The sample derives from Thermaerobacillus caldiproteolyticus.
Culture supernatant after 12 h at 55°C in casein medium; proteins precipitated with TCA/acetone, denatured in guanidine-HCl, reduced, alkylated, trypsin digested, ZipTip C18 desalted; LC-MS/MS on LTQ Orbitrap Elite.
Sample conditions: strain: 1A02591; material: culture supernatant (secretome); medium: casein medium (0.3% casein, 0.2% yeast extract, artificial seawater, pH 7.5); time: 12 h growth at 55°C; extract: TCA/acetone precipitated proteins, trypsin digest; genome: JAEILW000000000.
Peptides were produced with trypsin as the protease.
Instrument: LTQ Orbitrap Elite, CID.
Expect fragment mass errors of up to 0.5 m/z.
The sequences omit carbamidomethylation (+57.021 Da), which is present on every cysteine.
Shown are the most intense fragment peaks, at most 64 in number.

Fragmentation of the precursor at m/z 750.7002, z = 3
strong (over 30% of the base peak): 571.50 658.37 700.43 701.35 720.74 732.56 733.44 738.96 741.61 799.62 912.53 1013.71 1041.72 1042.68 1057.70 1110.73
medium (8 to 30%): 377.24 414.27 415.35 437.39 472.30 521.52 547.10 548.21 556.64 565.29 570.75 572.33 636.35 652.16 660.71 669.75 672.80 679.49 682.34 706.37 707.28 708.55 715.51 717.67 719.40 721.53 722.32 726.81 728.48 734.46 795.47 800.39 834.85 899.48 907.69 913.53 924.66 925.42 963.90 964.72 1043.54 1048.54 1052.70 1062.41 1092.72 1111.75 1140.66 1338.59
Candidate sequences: {"HSVLQTEEGEVELVEGHTEK": "99%"}
Elemental formula: C95H152N26O37 | Theoretical neutral mass: 2249.0812 Da | Cleavages seen: 12 of 19 | Source protein: AbrB family transcriptional regulator (Stage V sporulation protein T) (HNR31_003528, A0A7V9Z9T9) | Protein positions: 110-129 | Taxon: Thermaerobacillus caldiproteolyticus | Neutral mass: 2249.079 Da | Order not fixed by the main ion series: H1-S2, V3-L4, Q5-E7, G9-E10, G16-H17, T18-E19
Assigned peaks: 377.24 y3; 437.39 b4; 521.52 y9^2; 547.10 b10-H2O^2; 571.50 y5; 572.33 y5 iso1; 700.43 y6; 701.35 y6 iso1; 717.67 b13-H2O^2; 726.81 b13^2; 728.48 y13^2; 795.47 b7; 799.62 y7; 907.69 y16^2 or b8-NH3; 912.53 y8; 913.53 y8 iso1; 924.66 b8; 1013.71 y18^2; 1041.72 y9; 1042.68 y9 iso1; 1052.70 b19^2; 1092.72 b10-H2O; 1110.73 b10; 1111.75 b10 iso1; 1140.66 y10